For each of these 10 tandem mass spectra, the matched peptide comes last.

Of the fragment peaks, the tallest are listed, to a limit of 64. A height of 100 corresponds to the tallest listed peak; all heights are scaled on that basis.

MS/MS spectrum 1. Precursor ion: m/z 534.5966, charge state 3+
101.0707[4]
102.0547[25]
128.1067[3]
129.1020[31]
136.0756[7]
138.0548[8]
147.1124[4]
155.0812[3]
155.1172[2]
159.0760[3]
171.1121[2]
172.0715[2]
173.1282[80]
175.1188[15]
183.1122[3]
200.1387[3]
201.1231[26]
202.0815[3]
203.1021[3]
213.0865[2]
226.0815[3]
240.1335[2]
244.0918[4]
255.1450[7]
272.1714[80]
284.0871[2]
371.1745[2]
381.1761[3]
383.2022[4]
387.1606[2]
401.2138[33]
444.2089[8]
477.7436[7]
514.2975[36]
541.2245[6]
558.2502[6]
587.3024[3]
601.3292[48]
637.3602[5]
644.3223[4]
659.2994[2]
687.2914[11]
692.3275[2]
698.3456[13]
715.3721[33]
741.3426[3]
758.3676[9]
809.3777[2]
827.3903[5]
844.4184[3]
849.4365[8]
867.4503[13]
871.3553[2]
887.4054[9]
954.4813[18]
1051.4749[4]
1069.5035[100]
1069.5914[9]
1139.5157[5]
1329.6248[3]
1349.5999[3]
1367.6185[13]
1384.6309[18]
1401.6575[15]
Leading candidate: TVKEEGNENSLEPR
Estimated confidence: 0.99
Competing matches: none
Matched intensity: 62%
Neutral mass: 1600.768 Da
Fragment annotation:
101.0707[4] = unassigned
102.0547[25] = imm. E
128.1067[3] = unassigned
129.1020[31] = unassigned
136.0756[7] = unassigned
138.0548[8] = unassigned
147.1124[4] = unassigned
155.0812[3] = unassigned
155.1172[2] = unassigned
159.0760[3] = unassigned
171.1121[2] = unassigned
172.0715[2] = internal GN
173.1282[80] = a2
175.1188[15] = y1
183.1122[3] = b2-H2O
200.1387[3] = unassigned
201.1231[26] = b2
202.0815[3] = internal NS
203.1021[3] = unassigned
213.0865[2] = unassigned
226.0815[3] = internal NE-H2O
240.1335[2] = unassigned
244.0918[4] = internal NE
255.1450[7] = y2-NH3
272.1714[80] = y2
284.0871[2] = unassigned
371.1745[2] = b7-NH3^2
381.1761[3] = unassigned
383.2022[4] = y3-H2O
387.1606[2] = unassigned
401.2138[33] = y3
444.2089[8] = b8^2
477.7436[7] = unassigned
514.2975[36] = y4
541.2245[6] = unassigned
558.2502[6] = unassigned
587.3024[3] = b5
601.3292[48] = y5
637.3602[5] = unassigned
644.3223[4] = b6
659.2994[2] = unassigned
687.2914[11] = unassigned
692.3275[2] = y12-H2O^2
698.3456[13] = y6-NH3
715.3721[33] = y6
741.3426[3] = b7-NH3
758.3676[9] = b7
809.3777[2] = unassigned
827.3903[5] = y7-NH3
844.4184[3] = y7
849.4365[8] = unassigned
867.4503[13] = unassigned
871.3553[2] = unassigned
887.4054[9] = b8
954.4813[18] = unassigned
1051.4749[4] = unassigned
1069.5035[100] = unassigned
1069.5914[9] = unassigned
1139.5157[5] = unassigned
1329.6248[3] = unassigned
1349.5999[3] = unassigned
1367.6185[13] = unassigned
1384.6309[18] = y12-NH3
1401.6575[15] = y12

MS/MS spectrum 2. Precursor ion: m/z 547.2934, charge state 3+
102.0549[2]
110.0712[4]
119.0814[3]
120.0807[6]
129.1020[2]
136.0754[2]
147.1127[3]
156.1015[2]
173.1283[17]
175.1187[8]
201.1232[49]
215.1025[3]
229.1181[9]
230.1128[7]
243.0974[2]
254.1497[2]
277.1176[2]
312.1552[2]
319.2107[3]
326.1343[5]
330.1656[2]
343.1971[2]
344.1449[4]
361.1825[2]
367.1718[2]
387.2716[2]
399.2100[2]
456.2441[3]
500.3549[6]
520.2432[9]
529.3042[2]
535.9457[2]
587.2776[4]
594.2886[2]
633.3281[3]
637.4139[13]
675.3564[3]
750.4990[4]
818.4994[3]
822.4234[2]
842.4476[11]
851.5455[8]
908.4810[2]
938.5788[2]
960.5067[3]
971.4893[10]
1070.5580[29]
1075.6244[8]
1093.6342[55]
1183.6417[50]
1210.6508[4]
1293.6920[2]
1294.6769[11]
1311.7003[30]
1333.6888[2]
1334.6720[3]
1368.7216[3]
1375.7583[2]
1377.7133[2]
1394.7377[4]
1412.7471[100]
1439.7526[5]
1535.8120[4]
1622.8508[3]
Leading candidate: SITQHIEVVLPM(+15.99)EK
Estimated confidence: 0.98
Competing matches: none
Matched intensity: 20%
From protein: ATP-dependent RNA helicase-like protein DB10 (P46942)
Neutral mass: 1638.858 Da
Fragment annotation:
102.0549[2] = imm. E
110.0712[4] = imm. H
119.0814[3] = unassigned
120.0807[6] = unassigned
129.1020[2] = y1-H2O
136.0754[2] = unassigned
147.1127[3] = y1
156.1015[2] = unassigned
173.1283[17] = a2
175.1187[8] = unassigned
201.1232[49] = b2
215.1025[3] = unassigned
229.1181[9] = unassigned
230.1128[7] = unassigned
243.0974[2] = unassigned
254.1497[2] = unassigned
277.1176[2] = unassigned
312.1552[2] = unassigned
319.2107[3] = unassigned
326.1343[5] = unassigned
330.1656[2] = unassigned
343.1971[2] = unassigned
344.1449[4] = unassigned
361.1825[2] = unassigned
367.1718[2] = unassigned
387.2716[2] = unassigned
399.2100[2] = unassigned
456.2441[3] = y4-CH4SO
500.3549[6] = unassigned
520.2432[9] = y4
529.3042[2] = unassigned
535.9457[2] = unassigned
587.2776[4] = unassigned
594.2886[2] = unassigned
633.3281[3] = y5
637.4139[13] = unassigned
675.3564[3] = unassigned
750.4990[4] = unassigned
818.4994[3] = unassigned
822.4234[2] = unassigned
842.4476[11] = unassigned
851.5455[8] = unassigned
908.4810[2] = b8
938.5788[2] = unassigned
960.5067[3] = y8
971.4893[10] = unassigned
1070.5580[29] = unassigned
1075.6244[8] = unassigned
1093.6342[55] = unassigned
1183.6417[50] = unassigned
1210.6508[4] = y10
1293.6920[2] = unassigned
1294.6769[11] = unassigned
1311.7003[30] = unassigned
1333.6888[2] = unassigned
1334.6720[3] = unassigned
1368.7216[3] = unassigned
1375.7583[2] = y12-CH4SO
1377.7133[2] = unassigned
1394.7377[4] = unassigned
1412.7471[100] = unassigned
1439.7526[5] = y12
1535.8120[4] = y13-NH3
1622.8508[3] = unassigned

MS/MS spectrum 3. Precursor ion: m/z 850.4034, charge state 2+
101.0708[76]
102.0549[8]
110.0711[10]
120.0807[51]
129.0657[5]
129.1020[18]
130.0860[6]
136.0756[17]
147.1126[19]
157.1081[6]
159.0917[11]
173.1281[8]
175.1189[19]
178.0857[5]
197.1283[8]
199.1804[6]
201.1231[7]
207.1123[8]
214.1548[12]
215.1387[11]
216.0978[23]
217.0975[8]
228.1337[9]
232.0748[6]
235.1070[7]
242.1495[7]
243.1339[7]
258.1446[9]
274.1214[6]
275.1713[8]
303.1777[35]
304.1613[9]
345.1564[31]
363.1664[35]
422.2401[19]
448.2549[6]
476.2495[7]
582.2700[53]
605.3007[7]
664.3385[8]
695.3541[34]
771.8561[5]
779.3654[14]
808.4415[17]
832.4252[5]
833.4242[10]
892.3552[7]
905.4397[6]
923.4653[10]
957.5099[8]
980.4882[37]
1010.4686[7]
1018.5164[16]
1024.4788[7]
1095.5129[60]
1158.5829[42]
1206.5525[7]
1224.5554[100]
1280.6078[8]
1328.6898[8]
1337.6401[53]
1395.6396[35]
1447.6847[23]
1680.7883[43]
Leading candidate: FSQIEDGDIIC(+57.02)FQK
Estimated confidence: 0.99
Competing matches: none
Matched intensity: 66%
Neutral mass: 1698.792 Da
Fragment annotation:
101.0708[76] = imm. Q
102.0549[8] = imm. E
110.0711[10] = unassigned
120.0807[51] = imm. F
129.0657[5] = unassigned
129.1020[18] = y1-H2O
130.0860[6] = y1-NH3
136.0756[17] = unassigned
147.1126[19] = y1
157.1081[6] = unassigned
159.0917[11] = unassigned
173.1281[8] = unassigned
175.1189[19] = unassigned
178.0857[5] = unassigned
197.1283[8] = unassigned
199.1804[6] = unassigned
201.1231[7] = unassigned
207.1123[8] = a2
214.1548[12] = internal QI-CO
215.1387[11] = internal IE-CO
216.0978[23] = internal SQ
217.0975[8] = b2-H2O
228.1337[9] = unassigned
232.0748[6] = unassigned
235.1070[7] = b2
242.1495[7] = internal QI
243.1339[7] = internal IE
258.1446[9] = y2-NH3
274.1214[6] = internal IC(+57.02)
275.1713[8] = y2
303.1777[35] = unassigned
304.1613[9] = unassigned
345.1564[31] = b3-H2O
363.1664[35] = b3
422.2401[19] = y3
448.2549[6] = a4
476.2495[7] = b4
582.2700[53] = y4
605.3007[7] = unassigned
664.3385[8] = unassigned
695.3541[34] = y5
771.8561[5] = unassigned
779.3654[14] = unassigned
808.4415[17] = y6
832.4252[5] = unassigned
833.4242[10] = unassigned
892.3552[7] = unassigned
905.4397[6] = unassigned
923.4653[10] = y7
957.5099[8] = unassigned
980.4882[37] = y8
1010.4686[7] = unassigned
1018.5164[16] = unassigned
1024.4788[7] = unassigned
1095.5129[60] = y9
1158.5829[42] = unassigned
1206.5525[7] = y10-H2O
1224.5554[100] = y10
1280.6078[8] = unassigned
1328.6898[8] = unassigned
1337.6401[53] = y11
1395.6396[35] = unassigned
1447.6847[23] = y12-H2O
1680.7883[43] = unassigned

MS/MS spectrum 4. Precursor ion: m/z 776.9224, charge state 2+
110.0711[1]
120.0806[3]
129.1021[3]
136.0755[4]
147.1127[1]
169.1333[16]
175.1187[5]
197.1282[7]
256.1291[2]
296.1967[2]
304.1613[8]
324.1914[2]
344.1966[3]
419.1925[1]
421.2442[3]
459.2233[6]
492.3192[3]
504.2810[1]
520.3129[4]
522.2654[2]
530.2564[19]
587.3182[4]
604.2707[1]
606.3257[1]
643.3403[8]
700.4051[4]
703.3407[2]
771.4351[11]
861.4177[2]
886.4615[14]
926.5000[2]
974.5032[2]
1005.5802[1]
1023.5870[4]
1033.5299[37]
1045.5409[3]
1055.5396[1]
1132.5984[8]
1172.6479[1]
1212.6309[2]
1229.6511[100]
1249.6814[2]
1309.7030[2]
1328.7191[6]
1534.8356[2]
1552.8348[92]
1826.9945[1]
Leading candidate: (-17.03)-QIVPVFDKLPEER
Estimated confidence: 0.99
Competing matches: none
Matched intensity: 88%
Neutral mass: 1551.830 Da
Fragment annotation:
110.0711[1] = unassigned
120.0806[3] = imm. F
129.1021[3] = unassigned
136.0755[4] = unassigned
147.1127[1] = unassigned
169.1333[16] = unassigned
175.1187[5] = y1
197.1282[7] = a2
256.1291[2] = unassigned
296.1967[2] = a3
304.1613[8] = y2
324.1914[2] = b3
344.1966[3] = internal PVF
419.1925[1] = unassigned
421.2442[3] = b4
459.2233[6] = internal PVFD
492.3192[3] = a5
504.2810[1] = internal FDKL
520.3129[4] = b5
522.2654[2] = unassigned
530.2564[19] = y4
587.3182[4] = internal PVFDK
604.2707[1] = unassigned
606.3257[1] = y10-H2O^2
643.3403[8] = y5
700.4051[4] = internal PVFDKL
703.3407[2] = unassigned
771.4351[11] = y6
861.4177[2] = unassigned
886.4615[14] = y7
926.5000[2] = unassigned
974.5032[2] = unassigned
1005.5802[1] = b9-H2O
1023.5870[4] = b9
1033.5299[37] = y8
1045.5409[3] = unassigned
1055.5396[1] = unassigned
1132.5984[8] = y9
1172.6479[1] = unassigned
1212.6309[2] = y10-NH3
1229.6511[100] = y10
1249.6814[2] = b11
1309.7030[2] = unassigned
1328.7191[6] = y11
1534.8356[2] = unassigned
1552.8348[92] = precursor
1826.9945[1] = unassigned

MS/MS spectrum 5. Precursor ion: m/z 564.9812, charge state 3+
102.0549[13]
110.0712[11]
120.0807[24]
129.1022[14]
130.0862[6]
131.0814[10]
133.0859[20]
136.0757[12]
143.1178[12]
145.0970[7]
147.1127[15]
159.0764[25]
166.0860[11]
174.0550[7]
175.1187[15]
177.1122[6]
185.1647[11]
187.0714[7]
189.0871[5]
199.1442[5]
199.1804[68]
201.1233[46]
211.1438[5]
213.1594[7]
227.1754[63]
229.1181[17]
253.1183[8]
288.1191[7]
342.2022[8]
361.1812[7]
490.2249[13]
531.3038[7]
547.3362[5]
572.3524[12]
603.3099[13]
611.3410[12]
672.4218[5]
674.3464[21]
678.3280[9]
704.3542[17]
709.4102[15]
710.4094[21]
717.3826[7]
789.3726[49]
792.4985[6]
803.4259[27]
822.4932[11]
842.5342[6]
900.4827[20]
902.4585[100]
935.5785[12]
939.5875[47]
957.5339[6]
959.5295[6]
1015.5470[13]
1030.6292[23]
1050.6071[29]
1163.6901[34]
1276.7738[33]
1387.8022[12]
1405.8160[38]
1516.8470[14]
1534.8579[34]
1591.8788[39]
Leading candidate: TGEELLDLIHRPTAK
Estimated confidence: 0.99
Competing matches: none
Matched intensity: 37%
Neutral mass: 1691.922 Da
Fragment annotation:
102.0549[13] = imm. E
110.0712[11] = imm. H
120.0807[24] = unassigned
129.1022[14] = y1-H2O
130.0862[6] = y1-NH3
131.0814[10] = a2
133.0859[20] = unassigned
136.0757[12] = unassigned
143.1178[12] = unassigned
145.0970[7] = unassigned
147.1127[15] = y1
159.0764[25] = b2
166.0860[11] = unassigned
174.0550[7] = unassigned
175.1187[15] = unassigned
177.1122[6] = unassigned
185.1647[11] = unassigned
187.0714[7] = unassigned
189.0871[5] = unassigned
199.1442[5] = unassigned
199.1804[68] = unassigned
201.1233[46] = y2-NH3
211.1438[5] = unassigned
213.1594[7] = unassigned
227.1754[63] = unassigned
229.1181[17] = unassigned
253.1183[8] = unassigned
288.1191[7] = b3
342.2022[8] = internal LLD
361.1812[7] = unassigned
490.2249[13] = unassigned
531.3038[7] = unassigned
547.3362[5] = unassigned
572.3524[12] = y5
603.3099[13] = unassigned
611.3410[12] = unassigned
672.4218[5] = unassigned
674.3464[21] = unassigned
678.3280[9] = unassigned
704.3542[17] = unassigned
709.4102[15] = y6
710.4094[21] = unassigned
717.3826[7] = unassigned
789.3726[49] = unassigned
792.4985[6] = unassigned
803.4259[27] = unassigned
822.4932[11] = y7
842.5342[6] = unassigned
900.4827[20] = unassigned
902.4585[100] = unassigned
935.5785[12] = y8
939.5875[47] = unassigned
957.5339[6] = unassigned
959.5295[6] = unassigned
1015.5470[13] = unassigned
1030.6292[23] = unassigned
1050.6071[29] = y9
1163.6901[34] = y10
1276.7738[33] = y11
1387.8022[12] = y12-H2O
1405.8160[38] = y12
1516.8470[14] = y13-H2O
1534.8579[34] = y13
1591.8788[39] = y14

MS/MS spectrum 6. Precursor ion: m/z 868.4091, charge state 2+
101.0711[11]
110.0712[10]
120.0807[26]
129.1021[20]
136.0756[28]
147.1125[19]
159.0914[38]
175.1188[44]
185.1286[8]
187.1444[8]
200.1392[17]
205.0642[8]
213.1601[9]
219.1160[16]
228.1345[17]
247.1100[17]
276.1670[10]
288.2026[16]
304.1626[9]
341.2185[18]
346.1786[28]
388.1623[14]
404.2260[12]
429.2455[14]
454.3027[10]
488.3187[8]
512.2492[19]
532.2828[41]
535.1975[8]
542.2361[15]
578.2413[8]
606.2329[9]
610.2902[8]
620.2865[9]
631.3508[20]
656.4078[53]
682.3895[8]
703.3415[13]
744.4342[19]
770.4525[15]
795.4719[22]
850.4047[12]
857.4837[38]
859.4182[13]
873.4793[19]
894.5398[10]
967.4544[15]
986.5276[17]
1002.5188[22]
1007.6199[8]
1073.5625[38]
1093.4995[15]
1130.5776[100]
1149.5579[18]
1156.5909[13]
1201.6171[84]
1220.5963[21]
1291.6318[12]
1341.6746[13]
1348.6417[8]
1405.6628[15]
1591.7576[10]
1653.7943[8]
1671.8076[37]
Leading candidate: SGWGM(+15.99)AGSESNPASLLR
Estimated confidence: 0.99
Competing matches: none
Matched intensity: 47%
Neutral mass: 1734.804 Da
Fragment annotation:
101.0711[11] = unassigned
110.0712[10] = unassigned
120.0807[26] = unassigned
129.1021[20] = unassigned
136.0756[28] = unassigned
147.1125[19] = unassigned
159.0914[38] = imm. W
175.1188[44] = y1
185.1286[8] = unassigned
187.1444[8] = unassigned
200.1392[17] = unassigned
205.0642[8] = internal GM(+15.99)
213.1601[9] = unassigned
219.1160[16] = unassigned
228.1345[17] = unassigned
247.1100[17] = unassigned
276.1670[10] = unassigned
288.2026[16] = y2
304.1626[9] = unassigned
341.2185[18] = unassigned
346.1786[28] = unassigned
388.1623[14] = b4
404.2260[12] = unassigned
429.2455[14] = y8^2
454.3027[10] = unassigned
488.3187[8] = y4
512.2492[19] = unassigned
532.2828[41] = unassigned
535.1975[8] = b5
542.2361[15] = b6-CH4SO
578.2413[8] = a6
606.2329[9] = b6
610.2902[8] = unassigned
620.2865[9] = unassigned
631.3508[20] = unassigned
656.4078[53] = y6
682.3895[8] = unassigned
703.3415[13] = y14^2
744.4342[19] = unassigned
770.4525[15] = y7
795.4719[22] = unassigned
850.4047[12] = unassigned
857.4837[38] = y8
859.4182[13] = unassigned
873.4793[19] = unassigned
894.5398[10] = unassigned
967.4544[15] = unassigned
986.5276[17] = y9
1002.5188[22] = unassigned
1007.6199[8] = unassigned
1073.5625[38] = y10
1093.4995[15] = unassigned
1130.5776[100] = y11
1149.5579[18] = unassigned
1156.5909[13] = unassigned
1201.6171[84] = y12
1220.5963[21] = unassigned
1291.6318[12] = unassigned
1341.6746[13] = y14-CH4SO
1348.6417[8] = y13
1405.6628[15] = y14
1591.7576[10] = y15
1653.7943[8] = unassigned
1671.8076[37] = unassigned

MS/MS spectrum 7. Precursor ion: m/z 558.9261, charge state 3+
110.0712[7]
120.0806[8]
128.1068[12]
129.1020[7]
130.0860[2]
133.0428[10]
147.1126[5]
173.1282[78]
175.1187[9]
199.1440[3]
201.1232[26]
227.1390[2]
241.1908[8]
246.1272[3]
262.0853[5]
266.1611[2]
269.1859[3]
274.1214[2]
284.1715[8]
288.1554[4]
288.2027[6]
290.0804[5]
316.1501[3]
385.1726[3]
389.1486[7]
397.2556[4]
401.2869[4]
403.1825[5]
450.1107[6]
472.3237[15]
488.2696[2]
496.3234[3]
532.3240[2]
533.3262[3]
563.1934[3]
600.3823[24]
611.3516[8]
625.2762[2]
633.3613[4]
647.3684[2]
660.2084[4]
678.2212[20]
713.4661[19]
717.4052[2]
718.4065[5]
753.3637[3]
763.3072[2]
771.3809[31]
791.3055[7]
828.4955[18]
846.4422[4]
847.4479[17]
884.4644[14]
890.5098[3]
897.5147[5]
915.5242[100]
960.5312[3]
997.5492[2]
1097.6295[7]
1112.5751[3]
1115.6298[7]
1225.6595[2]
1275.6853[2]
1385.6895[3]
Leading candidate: C(+57.02)EC(+57.02)LDILC(+57.02)DVLHK
Estimated confidence: 0.99
Competing matches: none
Matched intensity: 29%
Neutral mass: 1673.756 Da
Fragment annotation:
110.0712[7] = imm. H
120.0806[8] = unassigned
128.1068[12] = unassigned
129.1020[7] = y1-H2O
130.0860[2] = y1-NH3
133.0428[10] = a1
147.1126[5] = y1
173.1282[78] = unassigned
175.1187[9] = unassigned
199.1440[3] = unassigned
201.1232[26] = unassigned
227.1390[2] = unassigned
241.1908[8] = unassigned
246.1272[3] = unassigned
262.0853[5] = a2
266.1611[2] = y2-H2O
269.1859[3] = unassigned
274.1214[2] = unassigned
284.1715[8] = y2
288.1554[4] = unassigned
288.2027[6] = unassigned
290.0804[5] = b2
316.1501[3] = unassigned
385.1726[3] = unassigned
389.1486[7] = internal C(+57.02)LD
397.2556[4] = y3
401.2869[4] = unassigned
403.1825[5] = unassigned
450.1107[6] = b3
472.3237[15] = unassigned
488.2696[2] = unassigned
496.3234[3] = y4
532.3240[2] = unassigned
533.3262[3] = unassigned
563.1934[3] = b4
600.3823[24] = unassigned
611.3516[8] = y5
625.2762[2] = unassigned
633.3613[4] = unassigned
647.3684[2] = unassigned
660.2084[4] = b5-H2O
678.2212[20] = b5
713.4661[19] = unassigned
717.4052[2] = unassigned
718.4065[5] = unassigned
753.3637[3] = y6-H2O
763.3072[2] = a6
771.3809[31] = y6
791.3055[7] = b6
828.4955[18] = unassigned
846.4422[4] = unassigned
847.4479[17] = unassigned
884.4644[14] = y7
890.5098[3] = unassigned
897.5147[5] = unassigned
915.5242[100] = unassigned
960.5312[3] = unassigned
997.5492[2] = y8
1097.6295[7] = unassigned
1112.5751[3] = y9
1115.6298[7] = unassigned
1225.6595[2] = y10
1275.6853[2] = unassigned
1385.6895[3] = y11

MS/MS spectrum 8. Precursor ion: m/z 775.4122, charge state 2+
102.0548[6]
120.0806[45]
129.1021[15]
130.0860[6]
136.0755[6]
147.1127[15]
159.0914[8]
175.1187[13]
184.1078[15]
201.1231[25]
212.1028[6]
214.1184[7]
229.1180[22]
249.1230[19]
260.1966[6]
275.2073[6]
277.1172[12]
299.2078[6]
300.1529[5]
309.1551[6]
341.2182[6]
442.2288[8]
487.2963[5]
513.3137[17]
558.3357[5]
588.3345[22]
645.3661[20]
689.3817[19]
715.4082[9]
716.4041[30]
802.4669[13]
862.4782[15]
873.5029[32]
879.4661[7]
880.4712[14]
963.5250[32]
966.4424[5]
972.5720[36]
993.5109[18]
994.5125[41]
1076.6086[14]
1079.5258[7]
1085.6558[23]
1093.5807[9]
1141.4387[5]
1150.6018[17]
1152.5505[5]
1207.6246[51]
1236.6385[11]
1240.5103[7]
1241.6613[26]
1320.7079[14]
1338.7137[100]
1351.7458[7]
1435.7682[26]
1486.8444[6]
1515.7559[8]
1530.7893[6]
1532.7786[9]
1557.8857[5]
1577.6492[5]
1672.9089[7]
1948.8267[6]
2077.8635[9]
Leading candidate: NPPPLDEDDIALLK
Estimated confidence: 0.90
Competing matches: none
Matched intensity: 25%
Neutral mass: 1548.810 Da
Fragment annotation:
102.0548[6] = imm. E
120.0806[45] = unassigned
129.1021[15] = y1-H2O
130.0860[6] = y1-NH3
136.0755[6] = unassigned
147.1127[15] = y1
159.0914[8] = unassigned
175.1187[13] = unassigned
184.1078[15] = a2
201.1231[25] = unassigned
212.1028[6] = b2
214.1184[7] = unassigned
229.1180[22] = unassigned
249.1230[19] = unassigned
260.1966[6] = y2
275.2073[6] = unassigned
277.1172[12] = unassigned
299.2078[6] = unassigned
300.1529[5] = internal DIA
309.1551[6] = b3
341.2182[6] = unassigned
442.2288[8] = unassigned
487.2963[5] = unassigned
513.3137[17] = unassigned
558.3357[5] = unassigned
588.3345[22] = unassigned
645.3661[20] = unassigned
689.3817[19] = unassigned
715.4082[9] = unassigned
716.4041[30] = unassigned
802.4669[13] = unassigned
862.4782[15] = unassigned
873.5029[32] = unassigned
879.4661[7] = unassigned
880.4712[14] = unassigned
963.5250[32] = unassigned
966.4424[5] = unassigned
972.5720[36] = unassigned
993.5109[18] = unassigned
994.5125[41] = unassigned
1076.6086[14] = unassigned
1079.5258[7] = unassigned
1085.6558[23] = unassigned
1093.5807[9] = unassigned
1141.4387[5] = unassigned
1150.6018[17] = unassigned
1152.5505[5] = unassigned
1207.6246[51] = unassigned
1236.6385[11] = unassigned
1240.5103[7] = unassigned
1241.6613[26] = y11
1320.7079[14] = y12-H2O
1338.7137[100] = y12
1351.7458[7] = unassigned
1435.7682[26] = y13
1486.8444[6] = unassigned
1515.7559[8] = unassigned
1530.7893[6] = unassigned
1532.7786[9] = unassigned
1557.8857[5] = unassigned
1577.6492[5] = unassigned
1672.9089[7] = unassigned
1948.8267[6] = unassigned
2077.8635[9] = unassigned

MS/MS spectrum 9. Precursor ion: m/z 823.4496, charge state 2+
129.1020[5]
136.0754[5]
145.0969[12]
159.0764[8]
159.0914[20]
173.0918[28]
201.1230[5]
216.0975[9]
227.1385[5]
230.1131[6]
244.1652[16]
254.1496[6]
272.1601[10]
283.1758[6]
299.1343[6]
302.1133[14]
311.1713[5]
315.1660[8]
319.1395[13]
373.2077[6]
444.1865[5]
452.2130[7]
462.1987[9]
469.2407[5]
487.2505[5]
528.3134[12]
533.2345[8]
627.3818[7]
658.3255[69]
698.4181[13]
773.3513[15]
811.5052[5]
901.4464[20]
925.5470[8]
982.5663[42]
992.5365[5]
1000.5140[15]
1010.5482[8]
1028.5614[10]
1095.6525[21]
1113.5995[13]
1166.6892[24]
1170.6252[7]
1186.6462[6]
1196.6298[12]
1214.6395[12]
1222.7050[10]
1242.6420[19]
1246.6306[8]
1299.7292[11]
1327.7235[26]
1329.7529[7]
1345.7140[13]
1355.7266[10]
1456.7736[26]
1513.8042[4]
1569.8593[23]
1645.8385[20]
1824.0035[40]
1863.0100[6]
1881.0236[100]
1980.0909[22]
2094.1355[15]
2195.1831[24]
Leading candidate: SAASYALGNIAVGNLPK
Estimated confidence: 0.99
Competing matches: none
Matched intensity: 22%
Neutral mass: 1644.885 Da
Fragment annotation:
129.1020[5] = y1-H2O
136.0754[5] = imm. Y
145.0969[12] = unassigned
159.0764[8] = b2
159.0914[20] = unassigned
173.0918[28] = unassigned
201.1230[5] = unassigned
216.0975[9] = unassigned
227.1385[5] = y2-NH3
230.1131[6] = b3
244.1652[16] = y2
254.1496[6] = unassigned
272.1601[10] = unassigned
283.1758[6] = unassigned
299.1343[6] = b4-H2O
302.1133[14] = unassigned
311.1713[5] = unassigned
315.1660[8] = unassigned
319.1395[13] = unassigned
373.2077[6] = unassigned
444.1865[5] = unassigned
452.2130[7] = unassigned
462.1987[9] = b5-H2O
469.2407[5] = unassigned
487.2505[5] = unassigned
528.3134[12] = y5
533.2345[8] = b6-H2O
627.3818[7] = y6
658.3255[69] = unassigned
698.4181[13] = y7
773.3513[15] = unassigned
811.5052[5] = y8
901.4464[20] = unassigned
925.5470[8] = y9
982.5663[42] = y10
992.5365[5] = unassigned
1000.5140[15] = unassigned
1010.5482[8] = unassigned
1028.5614[10] = unassigned
1095.6525[21] = y11
1113.5995[13] = unassigned
1166.6892[24] = y12
1170.6252[7] = unassigned
1186.6462[6] = unassigned
1196.6298[12] = unassigned
1214.6395[12] = unassigned
1222.7050[10] = unassigned
1242.6420[19] = unassigned
1246.6306[8] = unassigned
1299.7292[11] = unassigned
1327.7235[26] = unassigned
1329.7529[7] = y13
1345.7140[13] = unassigned
1355.7266[10] = unassigned
1456.7736[26] = unassigned
1513.8042[4] = unassigned
1569.8593[23] = unassigned
1645.8385[20] = unassigned
1824.0035[40] = unassigned
1863.0100[6] = unassigned
1881.0236[100] = unassigned
1980.0909[22] = unassigned
2094.1355[15] = unassigned
2195.1831[24] = unassigned

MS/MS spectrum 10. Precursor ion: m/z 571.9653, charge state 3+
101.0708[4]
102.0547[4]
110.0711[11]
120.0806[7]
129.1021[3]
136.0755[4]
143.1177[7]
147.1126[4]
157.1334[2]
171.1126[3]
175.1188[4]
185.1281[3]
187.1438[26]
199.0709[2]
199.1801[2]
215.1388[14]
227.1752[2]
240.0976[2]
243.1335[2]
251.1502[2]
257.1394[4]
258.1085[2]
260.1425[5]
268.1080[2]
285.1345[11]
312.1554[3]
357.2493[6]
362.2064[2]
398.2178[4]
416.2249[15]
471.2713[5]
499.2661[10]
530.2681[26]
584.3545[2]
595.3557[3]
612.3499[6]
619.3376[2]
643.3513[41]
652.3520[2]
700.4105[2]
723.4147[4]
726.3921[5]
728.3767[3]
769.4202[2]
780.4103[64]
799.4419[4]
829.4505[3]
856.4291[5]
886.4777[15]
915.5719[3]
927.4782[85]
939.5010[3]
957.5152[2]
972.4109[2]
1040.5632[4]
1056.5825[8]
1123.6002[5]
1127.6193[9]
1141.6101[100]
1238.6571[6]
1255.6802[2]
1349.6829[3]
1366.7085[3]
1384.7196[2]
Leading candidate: ESLEQAGIYQTHPLK
Estimated confidence: 0.90
Competing matches: none
Matched intensity: 16%
Neutral mass: 1712.874 Da
Fragment annotation:
101.0708[4] = imm. Q
102.0547[4] = a1
110.0711[11] = imm. H
120.0806[7] = unassigned
129.1021[3] = y1-H2O
136.0755[4] = imm. Y
143.1177[7] = unassigned
147.1126[4] = y1
157.1334[2] = unassigned
171.1126[3] = unassigned
175.1188[4] = unassigned
185.1281[3] = unassigned
187.1438[26] = unassigned
199.0709[2] = b2-H2O
199.1801[2] = unassigned
215.1388[14] = unassigned
227.1752[2] = unassigned
240.0976[2] = unassigned
243.1335[2] = unassigned
251.1502[2] = unassigned
257.1394[4] = unassigned
258.1085[2] = unassigned
260.1425[5] = unassigned
268.1080[2] = unassigned
285.1345[11] = unassigned
312.1554[3] = b3-H2O
357.2493[6] = y3
362.2064[2] = y6^2
398.2178[4] = unassigned
416.2249[15] = unassigned
471.2713[5] = unassigned
499.2661[10] = unassigned
530.2681[26] = unassigned
584.3545[2] = unassigned
595.3557[3] = y5
612.3499[6] = unassigned
619.3376[2] = y11-H2O^2
643.3513[41] = unassigned
652.3520[2] = unassigned
700.4105[2] = unassigned
723.4147[4] = y6
726.3921[5] = unassigned
728.3767[3] = unassigned
769.4202[2] = unassigned
780.4103[64] = unassigned
799.4419[4] = unassigned
829.4505[3] = unassigned
856.4291[5] = unassigned
886.4777[15] = y7
915.5719[3] = unassigned
927.4782[85] = unassigned
939.5010[3] = unassigned
957.5152[2] = unassigned
972.4109[2] = unassigned
1040.5632[4] = unassigned
1056.5825[8] = y9
1123.6002[5] = unassigned
1127.6193[9] = y10
1141.6101[100] = unassigned
1238.6571[6] = y11-NH3
1255.6802[2] = y11
1349.6829[3] = unassigned
1366.7085[3] = y12-H2O
1384.7196[2] = y12

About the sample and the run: The biological material was derived from Nicotiana benthamiana. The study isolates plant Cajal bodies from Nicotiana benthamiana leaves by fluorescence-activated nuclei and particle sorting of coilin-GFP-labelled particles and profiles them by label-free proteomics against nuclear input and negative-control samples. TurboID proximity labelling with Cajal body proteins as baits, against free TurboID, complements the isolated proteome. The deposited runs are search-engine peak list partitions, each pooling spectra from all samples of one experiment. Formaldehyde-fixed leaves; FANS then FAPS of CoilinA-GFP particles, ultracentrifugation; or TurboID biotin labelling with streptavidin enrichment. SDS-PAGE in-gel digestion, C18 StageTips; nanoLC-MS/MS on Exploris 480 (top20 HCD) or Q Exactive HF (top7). Proteins were cut into peptides with trypsin. These are deconvoluted peaks, so an ion of higher charge, the precursor included, can appear at its 1+ m/z.